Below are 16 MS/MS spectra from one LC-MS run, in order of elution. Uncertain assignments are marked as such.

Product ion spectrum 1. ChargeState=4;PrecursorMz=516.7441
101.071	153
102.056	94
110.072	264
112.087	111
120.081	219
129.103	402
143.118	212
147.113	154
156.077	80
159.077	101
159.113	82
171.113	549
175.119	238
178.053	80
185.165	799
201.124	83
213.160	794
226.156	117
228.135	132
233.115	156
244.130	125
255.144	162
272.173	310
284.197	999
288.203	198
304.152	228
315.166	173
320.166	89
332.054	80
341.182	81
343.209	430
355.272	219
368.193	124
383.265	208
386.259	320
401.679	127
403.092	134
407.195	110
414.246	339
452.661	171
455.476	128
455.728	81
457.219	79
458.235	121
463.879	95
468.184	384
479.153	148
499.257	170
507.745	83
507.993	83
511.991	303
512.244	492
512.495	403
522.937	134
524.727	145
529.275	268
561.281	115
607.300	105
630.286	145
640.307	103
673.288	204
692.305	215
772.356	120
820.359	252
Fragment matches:
- y1 +R, 175.119
- y2 +P, 272.173
- y3 +A, 343.209
- y4 +A, 414.246
- y5 +D, 529.275
- y7 +DQ, 772.356
- y9^2+ +PK, 499.257
- y14^3+, 522.937
- y15^3+ +D, 561.281
- y16^4+ +H, 455.476
- b17^3+, 630.286
- y2-NH3, 255.144
- y6-NH3, 640.307
- y6-H2O^2+, 320.166
- b4-H2O, 479.153
- b8-H2O^2+, 468.184
- b9-H2O^2+, 524.727
- a1, 102.056
- precursor-H2O^4+, 511.991
- int PKD, 341.182
- int DARN, 457.219
- imm. Q, 101.071
- imm. H, 110.072
- imm. R-NH3, 112.087
- y16^4+ isotope, 455.728
- precursor-H2O^4+ isotope, 512.244
- precursor-H2O^4+ 2nd isotope, 512.495
Proposed sequence: EDHDARNDLPKDQDAAPR selected as M+1
Confidence in the match: near certain, 98%
Not ruled out: -

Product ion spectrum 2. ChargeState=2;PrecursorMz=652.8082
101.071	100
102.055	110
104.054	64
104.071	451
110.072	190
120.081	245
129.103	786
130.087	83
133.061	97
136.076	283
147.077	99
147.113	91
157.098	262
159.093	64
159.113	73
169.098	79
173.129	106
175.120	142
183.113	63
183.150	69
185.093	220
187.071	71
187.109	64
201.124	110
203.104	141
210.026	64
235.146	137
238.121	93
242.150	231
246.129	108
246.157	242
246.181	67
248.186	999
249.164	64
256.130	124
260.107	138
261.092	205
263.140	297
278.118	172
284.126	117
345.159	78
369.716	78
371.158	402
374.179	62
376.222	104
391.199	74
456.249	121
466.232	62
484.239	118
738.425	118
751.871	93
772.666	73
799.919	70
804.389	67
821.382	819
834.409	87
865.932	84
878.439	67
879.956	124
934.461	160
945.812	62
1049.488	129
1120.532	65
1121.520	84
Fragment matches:
- y1 +R, 175.120
- y2 +A, 246.157
- y7, 821.382
- y8 +L, 934.461
- y9 +D, 1049.488
- y10 +A, 1120.532
- b2 +SP, 185.093
- b3 +A, 256.130
- b4 +D, 371.158
- b5 +L, 484.239
- b3-H2O, 238.121
- b5-H2O, 466.232
- a2, 157.098
- a5, 456.249
- int PAD, 284.126
- imm. E, 102.055
- imm. F, 120.081
Proposed sequence: SPADLPESFDAR
Confidence in the match: near certain, 99%
Not ruled out: -

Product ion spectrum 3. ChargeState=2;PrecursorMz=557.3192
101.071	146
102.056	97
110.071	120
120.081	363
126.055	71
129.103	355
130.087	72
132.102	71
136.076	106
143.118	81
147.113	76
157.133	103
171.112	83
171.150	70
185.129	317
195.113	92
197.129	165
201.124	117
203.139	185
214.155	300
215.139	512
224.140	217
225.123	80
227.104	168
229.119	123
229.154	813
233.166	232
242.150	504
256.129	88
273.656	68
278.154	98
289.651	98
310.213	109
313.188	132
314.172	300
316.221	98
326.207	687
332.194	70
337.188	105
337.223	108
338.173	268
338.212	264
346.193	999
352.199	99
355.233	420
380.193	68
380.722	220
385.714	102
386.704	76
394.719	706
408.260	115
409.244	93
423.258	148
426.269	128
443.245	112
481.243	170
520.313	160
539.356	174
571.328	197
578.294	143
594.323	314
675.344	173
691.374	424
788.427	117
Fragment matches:
- y1 +L, 132.102
- y2 +P, 229.154
- y3 +P, 326.207
- y4 +P, 423.258
- y5 +P, 520.313
- b2 +TL, 215.139
- b3 +H, 352.199
- b4 +E, 481.243
- b5 +L, 594.323
- b6 +P, 691.374
- b6^2+, 346.193
- b7 +P, 788.427
- b7^2+, 394.719
- b8^2+ +P, 443.245
- b2-H2O, 197.129
- b6-H2O^2+, 337.188
- b7-H2O^2+, 385.714
- int PP, 195.113
- int LHE, 380.193
- imm. E, 102.056
- imm. H, 110.071
Proposed sequence: TLHELPPPPL
Confidence in the match: near certain, 99%
Not ruled out: -

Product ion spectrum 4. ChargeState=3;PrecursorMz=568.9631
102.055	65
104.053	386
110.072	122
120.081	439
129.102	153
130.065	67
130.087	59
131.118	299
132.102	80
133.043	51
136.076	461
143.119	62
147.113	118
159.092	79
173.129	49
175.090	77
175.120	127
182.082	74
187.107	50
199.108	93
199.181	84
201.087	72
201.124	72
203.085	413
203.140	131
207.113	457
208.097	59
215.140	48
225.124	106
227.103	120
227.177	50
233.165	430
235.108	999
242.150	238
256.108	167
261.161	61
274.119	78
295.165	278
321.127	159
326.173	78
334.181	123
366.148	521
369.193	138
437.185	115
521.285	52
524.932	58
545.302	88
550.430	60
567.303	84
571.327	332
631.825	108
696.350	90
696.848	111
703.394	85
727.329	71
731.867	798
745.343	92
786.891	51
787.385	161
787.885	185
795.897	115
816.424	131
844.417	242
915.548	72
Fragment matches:
- y1 +R, 175.120
- y4 +IQE, 545.302
- y6 +RD, 816.424
- y9^2+ +AVF, 567.303
- y10^2+ +E, 631.825
- y11^2+ +E, 696.350
- y12^2+ +A, 731.867
- y13^2+ +Q, 795.897
- b2 +LQ, 242.150
- y3-NH3^2+, 208.097
- y13-H2O^2+, 786.891
- y13-NH3^2+, 787.385
- b2-NH3, 225.124
- imm. E, 102.055
- imm. F, 120.081
- y11^2+ isotope, 696.848
- y13-NH3^2+ isotope, 787.885
Proposed sequence: LQAEEAVFRDIQER selected as M+1
Confidence in the match: near certain, 99%
Not ruled out: -

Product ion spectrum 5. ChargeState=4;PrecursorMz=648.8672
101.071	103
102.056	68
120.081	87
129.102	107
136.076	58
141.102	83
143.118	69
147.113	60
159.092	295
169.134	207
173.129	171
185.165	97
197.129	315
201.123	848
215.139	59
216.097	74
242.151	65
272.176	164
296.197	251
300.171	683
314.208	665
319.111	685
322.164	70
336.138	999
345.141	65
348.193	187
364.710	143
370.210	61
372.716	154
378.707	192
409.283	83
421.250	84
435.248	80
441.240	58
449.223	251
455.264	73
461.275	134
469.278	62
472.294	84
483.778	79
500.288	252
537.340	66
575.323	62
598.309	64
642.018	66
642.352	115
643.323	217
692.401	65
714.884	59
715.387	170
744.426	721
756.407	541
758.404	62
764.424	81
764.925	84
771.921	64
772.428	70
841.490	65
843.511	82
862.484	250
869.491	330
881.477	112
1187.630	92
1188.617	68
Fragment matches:
- y1 +K, 147.113
- y7, 744.426
- y7^2+, 372.716
- y11, 1187.630
- y13^2+ +IQ, 714.884
- y14^2+ +V, 764.424
- y16^2+ +PV, 862.484
- y16^3+, 575.323
- b5, 643.323
- b5^2+, 322.164
- b6 +I, 756.407
- b6^2+, 378.707
- b7 +I, 869.491
- b7^2+, 435.248
- b8^2+ +P, 483.778
- y1-H2O, 129.102
- b2-CH4SO, 197.129
- a7, 841.490
- int PVV, 296.197
- int TNE, 345.141
- int PSGK, 370.210
- int IPVV, 409.283
- int PSGKV, 469.278
- int PVVIQ, 537.340
- imm. Q, 101.071
- imm. E, 102.056
- y14^2+ isotope, 764.925
Proposed sequence: LM[+15.9949]RPEIIPVVIQTNEVPSGKVEK
Confidence in the match: very likely, 90%
Not ruled out: -

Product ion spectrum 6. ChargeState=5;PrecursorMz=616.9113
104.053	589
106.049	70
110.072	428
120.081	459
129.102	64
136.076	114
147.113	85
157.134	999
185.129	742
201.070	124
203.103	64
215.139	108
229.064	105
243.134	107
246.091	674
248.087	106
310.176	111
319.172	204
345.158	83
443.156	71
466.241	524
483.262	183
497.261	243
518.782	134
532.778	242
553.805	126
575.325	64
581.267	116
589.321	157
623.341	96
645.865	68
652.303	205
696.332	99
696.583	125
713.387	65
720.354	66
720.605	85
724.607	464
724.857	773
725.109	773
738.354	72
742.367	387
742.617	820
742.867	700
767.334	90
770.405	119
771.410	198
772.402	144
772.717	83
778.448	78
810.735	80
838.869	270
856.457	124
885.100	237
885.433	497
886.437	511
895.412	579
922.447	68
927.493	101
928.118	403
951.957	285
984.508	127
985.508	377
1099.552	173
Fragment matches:
- y3 +GSR, 319.172
- y4 +F, 466.241
- y5 +D, 581.267
- y6 +A, 652.303
- y7 +D, 767.334
- y14^2+, 838.869
- y15^2+ +L, 895.412
- y16^2+ +L, 951.957
- y23^3+, 885.100
- y24^3+ +E, 928.118
- b2 +IA, 185.129
- b11^2+, 589.321
- b12^2+ +L, 645.865
- a2, 157.134
- imm. H, 110.072
- imm. F, 120.081
- imm. Y, 136.076
- y23^3+ isotope, 885.433
Proposed sequence: IALETTRPSAHLLADRYEQFDADFGSR selected as M+1
Confidence in the match: very likely, 90%
Not ruled out: -

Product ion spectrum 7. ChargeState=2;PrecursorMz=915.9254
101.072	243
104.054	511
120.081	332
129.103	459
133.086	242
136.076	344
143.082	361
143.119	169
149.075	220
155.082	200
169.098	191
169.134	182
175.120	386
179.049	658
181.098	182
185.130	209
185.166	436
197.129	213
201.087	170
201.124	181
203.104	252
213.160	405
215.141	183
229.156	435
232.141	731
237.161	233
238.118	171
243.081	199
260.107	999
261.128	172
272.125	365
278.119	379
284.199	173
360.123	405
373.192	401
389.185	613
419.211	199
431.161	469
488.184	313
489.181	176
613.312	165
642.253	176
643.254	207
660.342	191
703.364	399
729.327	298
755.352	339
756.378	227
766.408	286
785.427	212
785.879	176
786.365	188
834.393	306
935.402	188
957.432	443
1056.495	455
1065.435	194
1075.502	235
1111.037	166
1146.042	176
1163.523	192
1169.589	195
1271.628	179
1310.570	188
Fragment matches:
- y1 +R, 175.120
- y2 +G, 232.141
- y6, 660.342
- y8 +C[+57.0215]D, 935.402
- y10 +DL, 1163.523
- y11 +F, 1310.570
- y12^2+ +F, 729.327
- y13^2+ +I, 785.879
- b2 +MQ, 260.107
- b3 +I, 373.192
- b2-NH3, 243.081
- imm. Q, 101.072
- imm. M, 104.054
- imm. F, 120.081
Proposed sequence: MQIFFDLC[+57.0215]DKNADGR selected as M+1
Confidence in the match: near certain, 99%
Not ruled out: -

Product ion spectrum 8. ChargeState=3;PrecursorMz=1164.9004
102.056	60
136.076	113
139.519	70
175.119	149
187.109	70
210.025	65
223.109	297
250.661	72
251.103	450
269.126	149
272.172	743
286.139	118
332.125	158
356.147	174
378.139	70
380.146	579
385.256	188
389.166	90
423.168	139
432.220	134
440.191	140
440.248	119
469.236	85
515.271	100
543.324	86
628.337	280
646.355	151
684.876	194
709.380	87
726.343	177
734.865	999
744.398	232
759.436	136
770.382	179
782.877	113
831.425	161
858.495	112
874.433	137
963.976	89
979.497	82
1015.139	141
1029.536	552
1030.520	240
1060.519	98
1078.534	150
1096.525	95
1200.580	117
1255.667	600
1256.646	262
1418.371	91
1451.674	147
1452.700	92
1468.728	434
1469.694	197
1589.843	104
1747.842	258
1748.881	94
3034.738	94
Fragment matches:
- y1 +R, 175.119
- y2 +P, 272.172
- y3 +L, 385.256
- y5 +SA, 543.324
- y8 +GGS, 744.398
- y9 +S, 831.425
- y11 +PT, 1029.536
- y11^2+, 515.271
- y13 +GN, 1200.580
- y16 +PGN, 1468.728
- y16^2+, 734.865
- y17^2+ +A, 770.382
- b14, 1451.674
- y16-NH3^2+, 726.343
- b5-H2O, 440.248
- b11-H2O, 1078.534
- int SV, 187.109
- int SY-CO, 223.109
- int SY, 251.103
- int PGN, 269.126
- int VDA, 286.139
- int PEE, 356.147
- int SSVD, 389.166
- int PGNGN, 440.191
- imm. E, 102.056
- imm. Y, 136.076
Proposed sequence: LTGSVSSLSYTPEELSSVDAPGNGNPTSGGSSALPR selected as M+1
Confidence in the match: very likely, 90%
Not ruled out: -

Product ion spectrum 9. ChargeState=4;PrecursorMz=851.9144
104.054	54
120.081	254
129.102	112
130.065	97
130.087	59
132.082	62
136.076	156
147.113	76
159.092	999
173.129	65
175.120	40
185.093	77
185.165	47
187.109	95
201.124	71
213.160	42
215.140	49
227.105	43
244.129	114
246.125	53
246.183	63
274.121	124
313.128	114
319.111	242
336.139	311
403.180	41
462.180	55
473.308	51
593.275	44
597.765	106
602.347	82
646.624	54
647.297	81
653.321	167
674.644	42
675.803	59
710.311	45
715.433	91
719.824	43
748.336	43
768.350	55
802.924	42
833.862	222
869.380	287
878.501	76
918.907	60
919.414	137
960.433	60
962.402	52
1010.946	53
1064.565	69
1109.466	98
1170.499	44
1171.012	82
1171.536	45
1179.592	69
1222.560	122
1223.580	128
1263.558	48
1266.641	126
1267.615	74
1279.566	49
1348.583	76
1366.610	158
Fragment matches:
- y1 +K, 147.113
- y2 +V, 246.183
- y4 +NI, 473.308
- y5 +E, 602.347
- y6 +I, 715.433
- y7 +Y, 878.501
- y8 +W, 1064.565
- y9 +D, 1179.592
- y10 +S, 1266.641
- b3 +MRD, 403.180
- b5 +LH, 653.321
- b10^2+, 597.765
- b11^2+ +V, 647.297
- b12^2+ +G, 675.803
- b16^2+, 833.862
- b17^2+ +A, 869.380
- b18^2+ +V, 918.907
- b19^3+ +T, 646.624
- b24^2+, 1263.558
- y1-H2O, 129.102
- y1-NH3, 130.087
- b13-H2O^2+, 710.311
- b19-H2O^2+, 960.433
- b20-H2O^2+, 1010.946
- int VT-CO, 173.129
- int IV-CO, 185.165
- int VS, 187.109
- int VT, 201.124
- int IV, 213.160
- int PE, 227.105
- int VGS, 244.129
- imm. M, 104.054
- imm. Y, 136.076
- imm. W, 159.092
- b18^2+ isotope, 919.414
Proposed sequence: MRDLHPEEGEVGSGGDAVTTVSDWYIENIVK selected as M+1
Confidence in the match: very likely, 90%
Not ruled out: -

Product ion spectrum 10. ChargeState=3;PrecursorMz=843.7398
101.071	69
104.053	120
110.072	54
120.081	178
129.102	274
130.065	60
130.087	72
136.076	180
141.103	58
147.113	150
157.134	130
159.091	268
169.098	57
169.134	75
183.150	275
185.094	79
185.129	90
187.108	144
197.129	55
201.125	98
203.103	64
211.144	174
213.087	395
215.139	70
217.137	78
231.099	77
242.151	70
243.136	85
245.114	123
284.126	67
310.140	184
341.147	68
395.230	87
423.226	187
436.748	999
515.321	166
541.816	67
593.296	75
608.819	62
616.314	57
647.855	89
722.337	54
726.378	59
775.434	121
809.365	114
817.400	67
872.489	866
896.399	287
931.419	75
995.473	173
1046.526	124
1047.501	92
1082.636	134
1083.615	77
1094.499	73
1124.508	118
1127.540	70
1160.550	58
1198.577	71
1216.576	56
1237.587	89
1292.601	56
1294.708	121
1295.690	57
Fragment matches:
- y1 +K, 147.113
- y5, 593.296
- y6 +E, 722.337
- y7 +S, 809.365
- y8 +S, 896.399
- y9 +V, 995.473
- y10 +E, 1124.508
- y11 +L, 1237.587
- y1-H2O, 129.102
- y1-NH3, 130.087
- imm. M, 104.053
- imm. Y, 136.076
- imm. W, 159.091
Proposed sequence: IKEGYNPATWMLEVSSESVEMK selected as M+1
Confidence in the match: likely, 70%
Not ruled out: IKEGYN[+0.9840]PATWMLEVSSESVEMK (long shot, 20%)
Either deamidation, or the instrument picked a heavier isotope.

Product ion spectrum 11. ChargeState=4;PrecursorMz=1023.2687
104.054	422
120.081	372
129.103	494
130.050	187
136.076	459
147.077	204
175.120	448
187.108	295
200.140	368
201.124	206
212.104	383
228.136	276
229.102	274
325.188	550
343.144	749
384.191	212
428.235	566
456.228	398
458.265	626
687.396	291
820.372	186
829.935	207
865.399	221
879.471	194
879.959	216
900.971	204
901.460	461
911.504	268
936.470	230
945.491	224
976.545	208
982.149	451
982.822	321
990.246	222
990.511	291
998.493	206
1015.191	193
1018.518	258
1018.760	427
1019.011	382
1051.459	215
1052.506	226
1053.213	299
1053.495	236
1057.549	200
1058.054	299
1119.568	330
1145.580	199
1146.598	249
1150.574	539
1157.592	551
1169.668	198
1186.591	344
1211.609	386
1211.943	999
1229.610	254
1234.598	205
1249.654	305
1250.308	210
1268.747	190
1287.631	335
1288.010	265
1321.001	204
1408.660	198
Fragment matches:
- y1 +R, 175.120
- y6, 687.396
- y10, 1169.668
- y11 +V, 1268.747
- y14^2+ +TC[+57.0215]E, 829.935
- y15^2+ +V, 879.471
- y18^2+ +EIN, 1057.549
- y20^2+ +GE, 1150.574
- y22^2+ +SA, 1229.610
- y32^3+, 1211.609
- b2 +MP, 229.102
- b3 +N, 343.144
- b4 +I, 456.228
- b7 +YNS, 820.372
- b10 +LIV, 1145.580
- b19^2+, 1052.506
- a4, 428.235
- precursor-NH3^4+, 1018.518
- int PNI, 325.188
- imm. M, 104.054
- imm. Y, 136.076
- precursor-NH3^4+ isotope, 1018.760
- precursor-NH3^4+ 2nd isotope, 1019.011
- y18^2+ isotope, 1058.054
- y32^3+ isotope, 1211.943
Proposed sequence: MPNIYNSLIVKDQNSAGEEINVTC[+57.0215]EVQQLLGNNKVR selected as M+2
Confidence in the match: toss-up, 40%
Not ruled out: MPNIYNSLIVKDQNSAGEEIN[+0.9840]VTC[+57.0215]EVQQLLGNNKVR selected as M+1 (long shot, 35%); MPNIYNSLIVKDQN[+0.9840]SAGEEINVTC[+57.0215]EVQQLLGNNKVR selected as M+1 (long shot, 10%)
Either deamidation, or the instrument picked a heavier isotope.

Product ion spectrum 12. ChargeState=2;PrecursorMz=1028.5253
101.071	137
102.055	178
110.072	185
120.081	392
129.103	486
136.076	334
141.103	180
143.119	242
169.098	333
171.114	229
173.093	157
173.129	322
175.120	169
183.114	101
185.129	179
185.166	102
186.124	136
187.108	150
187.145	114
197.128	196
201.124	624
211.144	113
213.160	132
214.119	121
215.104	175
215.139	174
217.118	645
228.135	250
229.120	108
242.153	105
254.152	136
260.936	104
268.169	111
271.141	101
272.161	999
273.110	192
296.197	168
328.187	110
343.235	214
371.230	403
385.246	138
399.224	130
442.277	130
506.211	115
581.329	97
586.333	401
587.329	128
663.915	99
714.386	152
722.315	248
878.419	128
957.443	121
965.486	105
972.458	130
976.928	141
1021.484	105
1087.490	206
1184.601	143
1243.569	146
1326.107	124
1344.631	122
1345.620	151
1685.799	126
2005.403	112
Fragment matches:
- y2 +PT, 217.118
- y6, 722.315
- y8 +LH, 972.458
- y9 +D, 1087.490
- y11 +GV, 1243.569
- y12 +T, 1344.631
- y15 +LDL, 1685.799
- b2 +SL, 201.124
- b3 +A, 272.161
- b4 +V, 371.230
- y1-H2O, 102.055
- y4-H2O, 506.211
- b2-H2O, 183.114
- b3-H2O, 254.152
- b6-H2O, 581.329
- a2, 173.129
- a4, 343.235
- int AV-CO, 143.119
- int AV, 171.114
- int LA, 185.129
- int VL-CO, 185.166
- int VD-CO, 187.108
- int LT-CO, 187.145
- int LT-H2O, 197.128
- int VL, 213.160
- int VD, 215.104
- int LT, 215.139
- int LD, 229.120
- int VLD, 328.187
- int AVLD, 399.224
- imm. H, 110.072
- imm. F, 120.081
Proposed sequence: SLAVLDLTGVDLHPTC[+57.0215]FPT
Confidence in the match: near certain, 99%
Not ruled out: -

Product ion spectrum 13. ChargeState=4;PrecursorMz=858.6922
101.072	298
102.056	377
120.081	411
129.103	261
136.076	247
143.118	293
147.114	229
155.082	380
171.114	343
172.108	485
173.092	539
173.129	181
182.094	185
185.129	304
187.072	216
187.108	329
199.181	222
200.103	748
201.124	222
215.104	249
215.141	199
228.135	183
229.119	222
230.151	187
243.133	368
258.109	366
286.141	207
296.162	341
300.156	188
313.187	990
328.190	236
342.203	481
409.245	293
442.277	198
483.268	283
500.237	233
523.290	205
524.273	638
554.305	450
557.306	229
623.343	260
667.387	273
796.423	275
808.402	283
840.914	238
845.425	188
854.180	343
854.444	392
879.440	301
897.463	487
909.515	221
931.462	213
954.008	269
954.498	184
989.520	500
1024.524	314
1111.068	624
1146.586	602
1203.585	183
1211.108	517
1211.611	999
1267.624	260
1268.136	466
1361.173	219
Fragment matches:
- y1 +K, 147.114
- y4 +HQA, 483.268
- y5 +A, 554.305
- y6 +I, 667.387
- y7 +E, 796.423
- y8 +L, 909.515
- y9 +D, 1024.524
- y15^2+, 840.914
- y21^2+, 1146.586
- y22^2+ +E, 1211.108
- y23^2+ +L, 1267.624
- y23^3+, 845.425
- b2 +QA, 200.103
- b3 +L, 313.187
- b9, 897.463
- b18^2+, 954.008
- b19^2+ +A, 989.520
- b21^2+ +EN, 1111.068
- y1-H2O, 129.103
- y2-NH3, 201.124
- b2-H2O, 182.094
- b3-NH3, 296.162
- b4-NH3, 409.245
- b5-H2O, 523.290
- b5-NH3, 524.273
- b6-NH3, 623.343
- b9-H2O, 879.440
- a1, 101.072
- a2, 172.108
- precursor-NH3^4+, 854.180
- int VA-CO, 143.118
- int VA, 171.114
- int AL, 185.129
- int AD, 187.072
- int DV-CO, 187.108
- int DV, 215.104
- int LD, 229.119
- int LE, 243.133
- int ADA, 258.109
- int DVA, 286.141
- int DAL, 300.156
- int LLD, 342.203
- imm. E, 102.056
- y22^2+ isotope, 1211.611
- y23^2+ isotope, 1268.136
Proposed sequence: QALLDVADALEANEALIRAENDADLEIAHQAK selected as M+1
Confidence in the match: near certain, 99%
Not ruled out: -

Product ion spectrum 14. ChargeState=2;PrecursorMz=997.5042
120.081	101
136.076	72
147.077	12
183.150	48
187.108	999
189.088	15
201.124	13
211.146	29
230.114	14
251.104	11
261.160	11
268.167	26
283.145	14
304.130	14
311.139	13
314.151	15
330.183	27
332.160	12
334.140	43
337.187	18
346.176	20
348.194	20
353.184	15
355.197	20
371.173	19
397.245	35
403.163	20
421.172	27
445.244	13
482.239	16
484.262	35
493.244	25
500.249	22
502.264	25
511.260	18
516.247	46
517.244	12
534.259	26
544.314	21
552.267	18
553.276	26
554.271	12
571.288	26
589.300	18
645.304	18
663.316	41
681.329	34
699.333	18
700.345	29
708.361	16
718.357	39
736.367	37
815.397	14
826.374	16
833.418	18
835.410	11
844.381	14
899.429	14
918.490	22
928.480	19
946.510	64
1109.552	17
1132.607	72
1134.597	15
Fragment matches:
- y2 +PA, 187.108
- y4 +PI, 397.245
- y5 +F, 544.314
- y11, 1132.607
- b2 +ST, 189.088
- b5 +YSL, 552.267
- b6 +F, 699.333
- b3-H2O, 334.140
- b4-H2O, 421.172
- b5-H2O, 534.259
- b6-H2O, 681.329
- b7-H2O, 844.381
- int PI-CO, 183.150
- int SL, 201.124
- int PI, 211.146
- int YS, 251.104
- int LF, 261.160
- int PGL, 268.167
- int FY-CO, 283.145
- int FY, 311.139
- int SFP-H2O, 314.151
- int SLF-H2O, 330.183
- int SFP, 332.160
- int SLF, 348.194
- int PGLS, 355.197
- int SFPI, 445.244
- int PGLSF, 502.264
- int YSLF, 511.260
- int PGLSFS, 589.300
- imm. F, 120.081
- imm. Y, 136.076
Proposed sequence: STYSLFYPGLSFSFPIPA
Confidence in the match: very likely, 90%
Not ruled out: -

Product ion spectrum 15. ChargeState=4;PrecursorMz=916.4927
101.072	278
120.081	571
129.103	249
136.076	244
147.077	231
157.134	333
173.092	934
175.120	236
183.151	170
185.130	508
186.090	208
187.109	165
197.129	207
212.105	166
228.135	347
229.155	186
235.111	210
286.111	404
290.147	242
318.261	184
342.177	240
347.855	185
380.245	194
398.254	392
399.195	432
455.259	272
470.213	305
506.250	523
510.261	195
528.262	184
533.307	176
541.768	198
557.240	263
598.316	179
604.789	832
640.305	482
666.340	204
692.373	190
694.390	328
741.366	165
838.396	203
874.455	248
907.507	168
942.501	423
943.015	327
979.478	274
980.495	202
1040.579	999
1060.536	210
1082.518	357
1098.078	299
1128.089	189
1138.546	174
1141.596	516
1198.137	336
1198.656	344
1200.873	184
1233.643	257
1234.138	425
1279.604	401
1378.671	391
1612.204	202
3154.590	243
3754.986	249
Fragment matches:
- y1 +R, 175.120
- y2 +D, 290.147
- y10, 1060.536
- y17^2+, 942.501
- y19^2+ +PV, 1040.579
- y20^2+ +D, 1098.078
- y21^2+ +S, 1141.596
- y22^2+ +L, 1198.137
- y23^2+ +A, 1233.643
- b2 +LA, 185.130
- b7, 741.366
- b10 +LNN, 1082.518
- b30-H2O, 3154.590
- a2, 157.134
- int LNN, 342.177
- int LNNL, 455.259
- int PMDNV, 557.240
- imm. Q, 101.072
- y23^2+ isotope, 1234.138
Proposed sequence: LAPMDNVLNNLALSDPVLQDILQLADGNITAKDR selected as M+2
Confidence in the match: very likely, 90%
Not ruled out: -

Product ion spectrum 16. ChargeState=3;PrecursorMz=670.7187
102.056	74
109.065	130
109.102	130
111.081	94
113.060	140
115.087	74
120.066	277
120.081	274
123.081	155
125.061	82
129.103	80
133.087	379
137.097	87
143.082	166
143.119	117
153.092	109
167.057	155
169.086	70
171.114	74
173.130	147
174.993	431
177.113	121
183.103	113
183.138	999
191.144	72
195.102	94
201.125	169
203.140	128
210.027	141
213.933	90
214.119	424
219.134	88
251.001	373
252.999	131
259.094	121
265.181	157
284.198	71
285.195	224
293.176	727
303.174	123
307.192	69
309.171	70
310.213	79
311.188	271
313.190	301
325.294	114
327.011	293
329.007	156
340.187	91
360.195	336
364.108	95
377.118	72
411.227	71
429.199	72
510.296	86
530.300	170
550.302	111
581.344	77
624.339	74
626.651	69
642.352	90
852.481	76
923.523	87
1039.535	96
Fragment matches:
- y1 +T, 120.066
- y2 +V, 219.134
- b2 +AA, 143.082
- b3 +A, 214.119
- b4 +V, 313.190
- b7 +ITD, 642.352
- b9 +PI, 852.481
- b10 +A, 923.523
- y1-H2O, 102.056
- y2-H2O, 201.125
- b7-H2O, 624.339
- a2, 115.087
- a4, 285.195
Proposed sequence: AAAVITDPIAIAVEEILTVT
Confidence in the match: very likely, 90%
Not ruled out: -

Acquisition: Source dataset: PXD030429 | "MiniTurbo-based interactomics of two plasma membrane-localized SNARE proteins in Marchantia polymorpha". Taxonomy: Marchantia polymorpha. The proteins were cleaved with trypsin. Recorded with HCD fragmentation (instrument: Q Exactive).